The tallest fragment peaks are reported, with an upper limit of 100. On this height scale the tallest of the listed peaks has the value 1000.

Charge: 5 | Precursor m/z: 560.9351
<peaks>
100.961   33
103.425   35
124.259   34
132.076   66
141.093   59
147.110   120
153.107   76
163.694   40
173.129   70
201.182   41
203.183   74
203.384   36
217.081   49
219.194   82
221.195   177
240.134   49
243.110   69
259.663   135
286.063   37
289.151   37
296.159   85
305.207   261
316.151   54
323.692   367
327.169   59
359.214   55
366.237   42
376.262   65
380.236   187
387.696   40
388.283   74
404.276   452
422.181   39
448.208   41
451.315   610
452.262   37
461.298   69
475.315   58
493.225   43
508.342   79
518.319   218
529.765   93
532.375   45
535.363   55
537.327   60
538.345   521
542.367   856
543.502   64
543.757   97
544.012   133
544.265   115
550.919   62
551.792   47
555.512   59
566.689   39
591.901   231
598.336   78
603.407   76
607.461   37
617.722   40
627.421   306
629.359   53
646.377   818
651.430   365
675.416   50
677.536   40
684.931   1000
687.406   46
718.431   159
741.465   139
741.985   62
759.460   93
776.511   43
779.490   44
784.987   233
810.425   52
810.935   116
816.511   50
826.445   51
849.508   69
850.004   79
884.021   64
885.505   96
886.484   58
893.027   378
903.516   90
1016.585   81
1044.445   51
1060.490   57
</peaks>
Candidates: {"[iTRAQ8plex]-VNQIGSISESIDAVK[iTRAQ8plex]LSK[iTRAQ8plex]": "high"}
Modified residues: an iTRAQ 8-plex tag on the N-terminus, an iTRAQ 8-plex tag on K15 and an iTRAQ 8-plex tag on K18
Molecular formula: C102[13C]21H214N31[15N]3O38
Monoisotopic mass: 2799.6474 Da
Bonds covered: 16 of 17
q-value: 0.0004
Observed mass: 2799.639 Da
Stretches of unproven order: G5-S6
Ions assigned: 684.931 -> y7++; 542.367 -> y4++; 646.377 -> b3; 451.315 -> y1; 538.345 -> y2; 404.276 -> b1; 893.027 -> y11++; 651.430 -> y3; 627.421 -> y6++; 784.987 -> y9++; 591.901 -> y5++; 518.319 -> b2; 718.431 -> internal DAVK[iTRAQ8plex]; 741.465 -> y8++; 885.505 -> b6-H2O; 759.460 -> b4; 903.516 -> b6; 1016.585 -> b7; 850.004 -> y10++ 13C; 603.407 -> internal AVK[iTRAQ8plex]; 849.508 -> y10++; 884.021 -> y11-H2O++; 886.484 -> b6-NH3; 217.081 -> internal SE; 532.375 -> internal VK[iTRAQ8plex]

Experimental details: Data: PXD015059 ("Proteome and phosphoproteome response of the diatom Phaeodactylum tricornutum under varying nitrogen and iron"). Organism(s): Phaeodactylum tricornutum. Sample conditions: material: cells. Digest: trypsin. The instrument used was LTQ Orbitrap Velos.